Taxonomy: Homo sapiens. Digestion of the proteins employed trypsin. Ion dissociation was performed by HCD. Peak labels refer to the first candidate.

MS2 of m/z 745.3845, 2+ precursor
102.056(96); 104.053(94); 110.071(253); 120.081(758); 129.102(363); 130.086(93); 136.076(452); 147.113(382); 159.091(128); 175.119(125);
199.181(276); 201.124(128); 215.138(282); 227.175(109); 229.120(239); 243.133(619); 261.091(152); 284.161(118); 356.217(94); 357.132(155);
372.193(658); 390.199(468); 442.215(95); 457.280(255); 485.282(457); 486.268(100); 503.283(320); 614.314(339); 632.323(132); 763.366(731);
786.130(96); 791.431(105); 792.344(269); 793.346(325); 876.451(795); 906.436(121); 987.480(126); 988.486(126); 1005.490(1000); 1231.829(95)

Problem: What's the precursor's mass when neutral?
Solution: Take the m/z, subtract 1.00728, multiply what remains by 2, and you get 1488.754 Da.

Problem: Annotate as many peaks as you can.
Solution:
y(1) +K	147.113
y(3) +NE	390.199
y(4) +I	503.283
y(5) +E	632.323
y(6) +M	763.366
y(7) +I	876.451
y(8) +E	1005.490
b(3) +(pyro)-QFL	372.193
b(5) +IE	614.314
b(8) +IME	987.480
y(1)-H2O	129.102
y(1)-NH3	130.086
internal LI-CO	199.181
internal IE-CO	215.138
internal LI	227.175
internal IE	243.133
internal ME	261.091
internal LIE	356.217
E immonium	102.056
M immonium	104.053
F immonium	120.081
b(8) 13C	988.486

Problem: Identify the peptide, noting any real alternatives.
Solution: (pyro)-QFLIEIMEINEK, 99%

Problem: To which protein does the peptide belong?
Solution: Iron-sulfur cluster co-chaperone protein HscB (HSCB, Q8IWL3), residues 160 to 171.